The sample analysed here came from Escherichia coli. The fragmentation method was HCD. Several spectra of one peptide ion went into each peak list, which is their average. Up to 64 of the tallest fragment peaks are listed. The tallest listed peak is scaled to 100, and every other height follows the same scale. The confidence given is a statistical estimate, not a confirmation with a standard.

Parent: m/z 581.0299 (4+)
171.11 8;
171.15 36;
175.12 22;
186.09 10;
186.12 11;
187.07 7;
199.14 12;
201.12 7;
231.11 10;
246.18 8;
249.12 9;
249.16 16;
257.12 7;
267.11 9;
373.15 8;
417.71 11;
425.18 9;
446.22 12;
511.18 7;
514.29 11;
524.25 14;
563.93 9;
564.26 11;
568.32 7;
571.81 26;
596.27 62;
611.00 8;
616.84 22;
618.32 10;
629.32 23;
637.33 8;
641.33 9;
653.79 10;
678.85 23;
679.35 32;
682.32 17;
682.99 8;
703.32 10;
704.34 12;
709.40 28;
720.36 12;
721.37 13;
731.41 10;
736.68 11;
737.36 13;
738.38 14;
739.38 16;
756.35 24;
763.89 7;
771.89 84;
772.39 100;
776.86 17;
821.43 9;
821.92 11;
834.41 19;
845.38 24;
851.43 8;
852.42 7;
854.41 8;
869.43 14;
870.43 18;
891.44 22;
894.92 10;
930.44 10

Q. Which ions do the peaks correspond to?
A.
y1 +R: 175.12
y6: 704.34
y10++: 596.27
y11++ +N(+0.98): 653.79
y12++ +V: 703.32
y13++ +F: 776.86
y14++ +H: 845.38
y14+++: 563.93
y15++ +V: 894.92
y16++ +A: 930.44
y18+++ +GQ: 682.32
y19+++ +Y: 736.68
a2: 249.16
int. GQA: 257.12
y14+++ isotope: 564.26

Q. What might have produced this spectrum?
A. IYGQAVHFVN(+0.98)TRDDMPEATR - 0.99

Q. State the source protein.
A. LPS-assembly protein LptD (lptD, P31554), residues 410 to 429.